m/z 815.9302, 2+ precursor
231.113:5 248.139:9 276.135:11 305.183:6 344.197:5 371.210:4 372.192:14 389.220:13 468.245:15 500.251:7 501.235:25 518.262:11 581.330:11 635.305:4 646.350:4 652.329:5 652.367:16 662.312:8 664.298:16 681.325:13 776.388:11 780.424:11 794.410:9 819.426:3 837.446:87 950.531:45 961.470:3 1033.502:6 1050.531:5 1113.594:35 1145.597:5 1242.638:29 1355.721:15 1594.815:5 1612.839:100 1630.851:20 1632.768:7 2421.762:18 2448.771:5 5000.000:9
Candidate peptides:
  QFIEYLGQALYASK, 99%
Molecular formula: C77H115N17O22
Calculated mass: 1629.8403 Da
Matched intensity: 69%
Cleavages seen: 10 of 13
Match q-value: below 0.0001
Observed mass: 1629.846 Da
Order taken from the database: Q1-F2, A12-K14
Labelled peaks:
248.14  a2
276.14  b2
305.18  y3
371.21  b3-H2O
372.19  b3-NH3
389.22  b3
468.25  y4
500.25  b4-H2O
501.24  b4-NH3
518.26  b4
581.33  y5
652.37  y6
664.30  b5-NH3
681.33  b5
780.42  y7
794.41  b6
837.45  y8
950.53  y9
1033.50  b9-NH3
1050.53  b9
1113.59  y10
1145.60  b10-H2O
1242.64  y11
1355.72  y12
1630.85  prec

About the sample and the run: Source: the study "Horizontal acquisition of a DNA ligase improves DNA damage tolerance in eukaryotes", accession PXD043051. Sample source (organism): Adineta vaga. Enzyme: trypsin. Data acquired on timsTOF Pro.